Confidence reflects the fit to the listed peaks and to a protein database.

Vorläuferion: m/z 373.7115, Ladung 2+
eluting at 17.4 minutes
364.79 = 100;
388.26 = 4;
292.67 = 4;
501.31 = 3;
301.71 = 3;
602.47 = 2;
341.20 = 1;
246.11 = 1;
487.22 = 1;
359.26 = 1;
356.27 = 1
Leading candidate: SGTINVR
Conf.: 0.98
Other candidates: none close
Chemical formula: C30H55N11O11 | Calculated mass: 745.4083 Da | Error: +0.3 ppm | Intensity explained: 98% | Cleavages seen: 3 of 6 | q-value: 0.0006 | Protein: Precursor of the S-layer proteins (slpA, Q183M8) | Position in protein: 264-270 | Taxon: Clostridioides difficile | Precursor neutral mass: 745.408 Da | Order not shown by the fragments: S1-G2, N5-R7
Ion assignments:
- p-H2O++, 364.79
- y3, 388.26
- y5-H2O++, 292.67
- y4, 501.31
- y5++, 301.71
- y5, 602.47
- b4-H2O, 341.20
- b3, 246.11
- b4, 359.26

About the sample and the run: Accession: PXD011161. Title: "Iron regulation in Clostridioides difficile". The sample was prepared from Clostridioides difficile 050-P50-2011. The study examines how Clostridioides difficile adapts to iron limitation and what role the ferric uptake regulator Fur plays, using transcriptomics, proteomics and metabolomics. Wild type and a fur mutant were grown in minimal medium with low (0.2 µM) or high (15 µM) iron and harvested in exponential phase. The sample: material: cells (cytoplasmic proteome); genotype: wild type; treatment: low iron; dose: 0.2 µM iron; time: exponential growth phase; medium: Clostridium difficile minimal medium (CDMM). The proteins had been digested by trypsin. These are CID spectra acquired on LTQ Orbitrap Elite. The fragment scans are low resolution (about ±0.5 m/z).